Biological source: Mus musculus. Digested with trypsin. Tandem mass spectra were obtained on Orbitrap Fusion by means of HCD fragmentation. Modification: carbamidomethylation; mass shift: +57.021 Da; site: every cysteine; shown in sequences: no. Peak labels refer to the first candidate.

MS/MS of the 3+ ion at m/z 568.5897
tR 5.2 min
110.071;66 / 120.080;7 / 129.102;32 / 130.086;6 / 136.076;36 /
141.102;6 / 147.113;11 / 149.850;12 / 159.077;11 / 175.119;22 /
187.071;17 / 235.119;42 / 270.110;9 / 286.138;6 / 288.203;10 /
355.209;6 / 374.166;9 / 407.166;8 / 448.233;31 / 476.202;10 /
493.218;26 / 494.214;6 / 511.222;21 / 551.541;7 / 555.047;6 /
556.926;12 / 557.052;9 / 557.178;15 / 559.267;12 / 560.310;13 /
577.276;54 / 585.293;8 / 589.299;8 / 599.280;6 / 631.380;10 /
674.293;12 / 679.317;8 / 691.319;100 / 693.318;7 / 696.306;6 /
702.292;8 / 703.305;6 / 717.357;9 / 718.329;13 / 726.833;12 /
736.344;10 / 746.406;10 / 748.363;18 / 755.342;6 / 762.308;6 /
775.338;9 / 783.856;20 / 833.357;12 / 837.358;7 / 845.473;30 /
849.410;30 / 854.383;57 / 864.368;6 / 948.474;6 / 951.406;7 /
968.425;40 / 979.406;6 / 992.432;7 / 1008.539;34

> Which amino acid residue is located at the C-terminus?
The residue is arginine (R).

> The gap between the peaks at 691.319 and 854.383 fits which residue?
Gap 163.064: tyrosine (Y), residue mass 163.063.

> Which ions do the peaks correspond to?
mz,ion
175.119,y1 +R
288.203,y2 +I
448.233,y3 +C
577.276,y4 +E
691.319,y5 +N
854.383,y6 +Y
968.425,y7 +N
783.856,y12++
235.119,b2 +HP
407.166,b4 +GD
736.344,b6 +SK[GG]
559.267,y4-H2O
674.293,y5-NH3
837.358,y6-NH3
951.406,y7-NH3
476.202,y7-NH3++
775.338,y12-NH3++
718.329,b6-H2O
833.357,b7-NH3
270.110,internal-PGD
599.280,internal-PGDSK[GG]
110.071,immonium H
136.076,immonium Y

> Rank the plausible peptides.
  HPGDSK[GG]NYNECIR - 99%

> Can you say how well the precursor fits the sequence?
Since the calculated m/z is 568.5900, the error works out to -0.5 ppm.

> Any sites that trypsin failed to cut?
No missed cleavages.

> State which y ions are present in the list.
y1, y2, y3, y4, y5, y6, y7 and y12.

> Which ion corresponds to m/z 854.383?
m/z 854.383 is labelled y6, which refers to the last 6 residues (YNECIR), charge 1+.